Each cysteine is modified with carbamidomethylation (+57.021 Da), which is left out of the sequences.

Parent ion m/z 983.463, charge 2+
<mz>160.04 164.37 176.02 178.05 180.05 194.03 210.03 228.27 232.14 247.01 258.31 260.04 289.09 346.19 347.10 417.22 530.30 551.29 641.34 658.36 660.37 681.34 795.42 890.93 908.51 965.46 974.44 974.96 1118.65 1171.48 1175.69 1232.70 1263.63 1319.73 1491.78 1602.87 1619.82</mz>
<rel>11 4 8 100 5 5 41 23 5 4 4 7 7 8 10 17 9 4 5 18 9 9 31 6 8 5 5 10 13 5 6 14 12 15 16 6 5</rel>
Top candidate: DACQGDSGGPLLHQLANGR
Conf.: 99%
Alternative assignments: none found
PTMs: only the fixed ones; Molecular formula: C79H128N28O29S; Calculated monoisotopic mass: 1964.9123 Da; Share of listed intensity explained: 42%; Bonds covered: 13 of 18; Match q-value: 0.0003; Neutral mass: 1964.911 Da
Matched peaks:
* 232.14 = y2
* 346.19 = y3
* 347.10 = b3
* 417.22 = y4
* 530.30 = y5
* 641.34 = y6-NH3
* 658.36 = y6
* 660.37 = y13²⁺
* 795.42 = y7
* 908.51 = y8
* 974.96 = prec-NH3²⁺
* 1118.65 = y10
* 1175.69 = y11
* 1232.70 = y12
* 1319.73 = y13
* 1491.78 = y15
* 1619.82 = y16

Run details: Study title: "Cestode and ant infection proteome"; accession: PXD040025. In terms of species, the sample is from Temnothorax nylanderi. Peptides were produced with trypsin as the protease. Recorded with HCD fragmentation (instrument: Q Exactive HF).